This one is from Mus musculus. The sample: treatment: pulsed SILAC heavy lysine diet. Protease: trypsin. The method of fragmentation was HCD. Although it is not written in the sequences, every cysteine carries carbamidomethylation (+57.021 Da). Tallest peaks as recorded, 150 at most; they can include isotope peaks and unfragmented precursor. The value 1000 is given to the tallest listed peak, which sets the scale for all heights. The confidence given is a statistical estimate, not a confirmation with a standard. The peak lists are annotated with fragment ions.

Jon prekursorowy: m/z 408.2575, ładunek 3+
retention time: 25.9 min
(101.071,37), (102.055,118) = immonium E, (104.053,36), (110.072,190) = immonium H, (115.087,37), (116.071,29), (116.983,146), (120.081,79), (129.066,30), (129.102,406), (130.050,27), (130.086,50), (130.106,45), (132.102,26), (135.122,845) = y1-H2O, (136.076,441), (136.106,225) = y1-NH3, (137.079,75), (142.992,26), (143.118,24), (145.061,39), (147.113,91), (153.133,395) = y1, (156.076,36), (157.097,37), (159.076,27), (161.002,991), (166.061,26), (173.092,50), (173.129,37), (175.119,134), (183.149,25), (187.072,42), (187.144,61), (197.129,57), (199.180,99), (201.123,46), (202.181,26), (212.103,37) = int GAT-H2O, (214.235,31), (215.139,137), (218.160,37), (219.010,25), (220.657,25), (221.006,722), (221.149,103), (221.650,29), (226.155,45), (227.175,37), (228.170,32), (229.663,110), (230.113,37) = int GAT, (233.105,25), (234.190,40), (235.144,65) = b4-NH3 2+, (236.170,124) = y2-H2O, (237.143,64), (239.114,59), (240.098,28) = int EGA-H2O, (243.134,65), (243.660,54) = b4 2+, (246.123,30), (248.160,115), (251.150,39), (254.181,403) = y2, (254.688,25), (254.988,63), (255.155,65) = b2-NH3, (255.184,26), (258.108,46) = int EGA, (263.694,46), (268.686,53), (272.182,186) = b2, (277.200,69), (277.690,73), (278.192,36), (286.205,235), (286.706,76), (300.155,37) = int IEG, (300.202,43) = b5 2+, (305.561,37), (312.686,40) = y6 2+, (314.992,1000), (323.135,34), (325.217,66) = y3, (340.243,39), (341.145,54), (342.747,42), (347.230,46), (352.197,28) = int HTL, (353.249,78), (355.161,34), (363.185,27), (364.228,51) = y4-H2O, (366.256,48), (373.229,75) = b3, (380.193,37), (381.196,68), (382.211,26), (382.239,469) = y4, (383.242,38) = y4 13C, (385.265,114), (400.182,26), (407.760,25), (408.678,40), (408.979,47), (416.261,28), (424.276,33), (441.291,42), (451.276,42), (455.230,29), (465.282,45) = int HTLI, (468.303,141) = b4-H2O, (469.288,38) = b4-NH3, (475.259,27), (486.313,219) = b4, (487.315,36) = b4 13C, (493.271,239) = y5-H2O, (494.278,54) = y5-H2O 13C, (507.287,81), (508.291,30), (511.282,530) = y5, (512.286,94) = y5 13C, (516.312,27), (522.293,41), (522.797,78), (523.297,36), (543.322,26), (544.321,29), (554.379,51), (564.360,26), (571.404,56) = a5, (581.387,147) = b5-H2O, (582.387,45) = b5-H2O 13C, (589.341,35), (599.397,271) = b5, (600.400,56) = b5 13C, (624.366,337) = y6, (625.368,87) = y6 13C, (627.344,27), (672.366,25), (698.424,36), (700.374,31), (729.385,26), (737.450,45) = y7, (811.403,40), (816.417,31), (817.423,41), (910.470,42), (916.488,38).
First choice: K[Label:13C(6)]HTLIIEGATK[Label:13C(6)]
Conf.: very high, 99%
Modifications: a heavy SILAC label on K1 and a heavy SILAC label on K11
Precursor error: +1.9 ppm
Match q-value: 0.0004
Protein match: Myosin-binding protein C, slow-type (Mybpc1, A0A571BEN1)
Species: Mus musculus
Precursor neutral mass: 1221.751 Da